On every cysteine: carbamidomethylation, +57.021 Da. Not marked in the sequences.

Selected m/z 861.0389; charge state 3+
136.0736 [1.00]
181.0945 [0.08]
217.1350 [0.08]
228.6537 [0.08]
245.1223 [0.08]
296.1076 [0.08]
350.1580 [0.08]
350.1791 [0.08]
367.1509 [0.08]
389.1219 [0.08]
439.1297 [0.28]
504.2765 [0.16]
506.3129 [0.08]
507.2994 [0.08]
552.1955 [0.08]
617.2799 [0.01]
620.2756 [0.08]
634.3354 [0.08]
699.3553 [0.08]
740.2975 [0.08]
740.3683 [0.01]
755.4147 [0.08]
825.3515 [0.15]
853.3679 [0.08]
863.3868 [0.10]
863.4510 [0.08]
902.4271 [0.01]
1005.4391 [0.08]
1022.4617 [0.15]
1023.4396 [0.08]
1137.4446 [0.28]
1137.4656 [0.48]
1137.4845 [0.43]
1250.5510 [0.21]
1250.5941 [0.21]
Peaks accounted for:
350.18  y3 +PFS
634.34  y5 +QR
1022.46  y8 +CNN
1137.47  y9 +D
1250.55  y10 +L
439.13  b3 +YCD
552.20  b4 +L
740.30  b6 +MG
853.37  b7 +I
245.12  y4-NH3²⁺
617.28  y5-NH3
1005.44  y8-NH3
296.11  a2
389.12  internal-CNN
136.07  Y immonium
Leading candidate: YCDLMGIGYGSNLDCNNQRPFS, high
PTMs: only the fixed ones | Chemical formula: C108H161N31O37S3 | Monoisotopic mass: 2580.0832 Da | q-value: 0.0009 | Measured neutral mass: 2580.095 Da

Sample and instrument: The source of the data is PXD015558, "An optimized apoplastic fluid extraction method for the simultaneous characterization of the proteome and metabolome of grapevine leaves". The sample was prepared from Vitis vinifera. Recorded for this sample: material: leaf apoplastic fluid; extract: apoplastic proteins, methanol/ammonium acetate precipitated, in-gel trypsin digest. Cleavage enzyme: trypsin. Source instrument: TripleTOF 6600.